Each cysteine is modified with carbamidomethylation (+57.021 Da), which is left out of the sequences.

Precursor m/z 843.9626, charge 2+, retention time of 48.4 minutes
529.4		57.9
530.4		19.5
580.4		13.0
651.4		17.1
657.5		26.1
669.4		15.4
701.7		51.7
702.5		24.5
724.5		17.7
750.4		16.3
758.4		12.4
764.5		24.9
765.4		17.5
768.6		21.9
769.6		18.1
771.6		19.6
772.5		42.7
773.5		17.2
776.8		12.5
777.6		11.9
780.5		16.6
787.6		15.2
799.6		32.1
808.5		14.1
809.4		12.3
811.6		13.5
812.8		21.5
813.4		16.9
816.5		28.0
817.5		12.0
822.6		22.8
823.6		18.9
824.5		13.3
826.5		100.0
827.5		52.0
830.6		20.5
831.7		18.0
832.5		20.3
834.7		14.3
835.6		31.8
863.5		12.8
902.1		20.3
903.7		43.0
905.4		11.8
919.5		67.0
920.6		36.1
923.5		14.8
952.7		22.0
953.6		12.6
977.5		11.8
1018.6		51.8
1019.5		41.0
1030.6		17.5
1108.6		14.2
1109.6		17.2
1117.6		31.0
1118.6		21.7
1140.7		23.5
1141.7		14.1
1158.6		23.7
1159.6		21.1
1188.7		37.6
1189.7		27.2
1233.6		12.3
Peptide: IAGASVAVVFDQPGVTR, 0.99
Modified residues: none | Error: +0.3 ppm | Bond coverage: 8 of 16 | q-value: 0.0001 | Protein: Uncharacterized protein (CHLRE_16g658526v5, A0A2K3CTC6) | Organism: Chlamydomonas reinhardtii | Neutral mass: 1685.911 Da
Peak identities: 529.4: y5; 530.4: y5 isotope; 651.4: b8-H2O; 657.5: y6; 669.4: b8; 750.4: b9-H2O; 768.6: b9; 772.5: y7; 773.5: y7 isotope; 787.6: y16^2; 919.5: y8; 920.6: y8 isotope; 1018.6: y9; 1019.5: y9 isotope; 1030.6: b11; 1117.6: y10; 1118.6: y10 isotope; 1140.7: b12-H2O; 1141.7: b12-H2O isotope; 1158.6: b12; 1159.6: b12 isotope; 1188.7: y11; 1189.7: y11 isotope

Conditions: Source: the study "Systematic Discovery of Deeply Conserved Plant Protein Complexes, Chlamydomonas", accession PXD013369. The sample originates from Chlamydomonas reinhardtii. Sample conditions: run type: fraction series; material: whole cells; fraction: 50. The peptides result from digestion with trypsin. For these spectra the fragmentation method was CID. Fragment masses are of low resolution, good to about 0.5 m/z.